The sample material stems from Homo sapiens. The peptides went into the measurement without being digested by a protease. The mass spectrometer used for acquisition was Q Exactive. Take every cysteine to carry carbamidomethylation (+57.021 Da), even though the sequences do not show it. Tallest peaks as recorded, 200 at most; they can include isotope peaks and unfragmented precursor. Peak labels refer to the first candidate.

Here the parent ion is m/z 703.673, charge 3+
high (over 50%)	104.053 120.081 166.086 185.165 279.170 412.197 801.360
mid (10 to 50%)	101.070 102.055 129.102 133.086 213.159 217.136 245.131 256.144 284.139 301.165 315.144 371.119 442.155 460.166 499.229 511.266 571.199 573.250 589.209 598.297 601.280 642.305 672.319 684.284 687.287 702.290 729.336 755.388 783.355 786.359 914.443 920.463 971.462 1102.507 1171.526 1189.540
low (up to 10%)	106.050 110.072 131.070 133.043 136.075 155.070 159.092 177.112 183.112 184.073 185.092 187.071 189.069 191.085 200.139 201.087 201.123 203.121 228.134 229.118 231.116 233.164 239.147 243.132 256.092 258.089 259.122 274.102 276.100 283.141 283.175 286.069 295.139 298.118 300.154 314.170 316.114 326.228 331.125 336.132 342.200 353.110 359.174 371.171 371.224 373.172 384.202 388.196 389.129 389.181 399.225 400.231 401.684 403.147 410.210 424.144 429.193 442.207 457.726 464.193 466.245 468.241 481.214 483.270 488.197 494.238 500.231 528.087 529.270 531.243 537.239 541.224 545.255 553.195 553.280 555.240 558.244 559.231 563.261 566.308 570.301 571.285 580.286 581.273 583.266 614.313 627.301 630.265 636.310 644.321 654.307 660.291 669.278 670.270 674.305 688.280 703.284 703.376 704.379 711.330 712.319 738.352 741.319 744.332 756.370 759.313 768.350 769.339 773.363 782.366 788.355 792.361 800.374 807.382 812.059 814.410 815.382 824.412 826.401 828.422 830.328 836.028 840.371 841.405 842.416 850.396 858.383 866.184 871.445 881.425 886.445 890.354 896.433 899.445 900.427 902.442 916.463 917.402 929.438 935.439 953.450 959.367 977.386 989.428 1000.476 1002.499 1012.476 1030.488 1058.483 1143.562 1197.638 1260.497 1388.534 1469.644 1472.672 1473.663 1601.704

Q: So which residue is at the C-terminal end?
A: Residue: phenylalanine (F).

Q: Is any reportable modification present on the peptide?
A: Nope.

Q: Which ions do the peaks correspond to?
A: 101.070 is Imm-Q; 102.055 is Imm-E; 104.053 is Imm-M; 120.081 is Imm-F; 159.092 is Imm-W; 166.086 is y1; 185.092 is int(SP); 185.165 is a2; 187.071 is int(EG); 189.069 is int(GM); 200.139 is int(QV-CO); 201.087 is int(AE); 201.123 is int(VE-CO); 203.121 is int(VM-CO); 213.159 is b2; 217.136 is int(ML-CO); 228.134 is int(QV); 229.118 is int(VE); 231.116 is int(VM); 243.132 is int(EI); 245.131 is int(ML); 256.092 is int(EGS-H2O); 256.144 is int(PW-CO); 258.089 is int(GMS-H2O); 274.102 is int(EGS); 276.100 is int(GMS); 279.170 is y2; 284.139 is int(PW); 300.154 is int(EIG); 314.170 is int(AEI); 315.144 is int(WQ); 316.114 is int(DAE); 331.125 is int(GSDA); 342.200 is b3; 359.174 is int(QVM); 371.171 is int(SPW); 373.172 is int(VEGS); 389.129 is int(EGSD); 389.181 is int(IGMS); 399.225 is b4; 403.147 is int(SDAE); 410.210 is y3; 412.197 is int(PWQ); 468.241 is b5-H2O; 499.229 is int(SPWQ); 500.231 is int(SPWQ) M+1; 511.266 is int(PWQV); 545.255 is int(WQVM); 583.266 is b6-H2O; 601.280 is b6; 642.305 is int(PWQVM); 644.321 is a7; 654.307 is b7-H2O; 672.319 is b7; 755.388 is int(PWQVML); 773.363 is a8; 783.355 is b8-H2O; 801.360 is b8; 886.445 is a9; 896.433 is b9-H2O; 914.443 is b9; 920.463 is y7; 953.450 is b10-H2O; 971.462 is b10; 1102.507 is b11; 1171.526 is b12-H2O; 1189.540 is b12; 1472.672 is b14; 1473.663 is b14 M+1

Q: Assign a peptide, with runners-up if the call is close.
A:
#1 IVEGSDAEIGMSPWQVMLF (99%)

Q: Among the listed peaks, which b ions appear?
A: b2, b3, b4, b6, b7, b8, b9, b10, b11, b12 and b14.